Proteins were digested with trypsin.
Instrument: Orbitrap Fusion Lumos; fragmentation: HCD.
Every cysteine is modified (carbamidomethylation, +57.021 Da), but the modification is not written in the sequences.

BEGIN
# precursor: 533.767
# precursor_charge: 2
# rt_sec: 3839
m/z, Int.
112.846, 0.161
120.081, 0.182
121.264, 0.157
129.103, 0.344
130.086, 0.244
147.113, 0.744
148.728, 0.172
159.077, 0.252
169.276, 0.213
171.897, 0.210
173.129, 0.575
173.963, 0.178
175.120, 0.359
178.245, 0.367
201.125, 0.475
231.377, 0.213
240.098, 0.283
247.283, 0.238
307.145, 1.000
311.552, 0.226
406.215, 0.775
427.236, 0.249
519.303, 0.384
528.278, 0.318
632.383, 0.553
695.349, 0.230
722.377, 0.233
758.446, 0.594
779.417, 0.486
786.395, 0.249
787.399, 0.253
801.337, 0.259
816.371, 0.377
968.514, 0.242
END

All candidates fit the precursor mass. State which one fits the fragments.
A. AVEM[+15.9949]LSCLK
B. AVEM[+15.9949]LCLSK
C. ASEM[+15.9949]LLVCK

Answer: C
How many b and y ions match? 1 for A, 1 for B and 7 for C.

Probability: 99%
Annotation: y_1-H2O (129.103), y_1-NH3 (130.086), y_1 (147.113), b_2 (159.077), y_2 (307.145), y_3 (406.215), y_4 (519.303), y_5 (632.383), y_6 (779.417)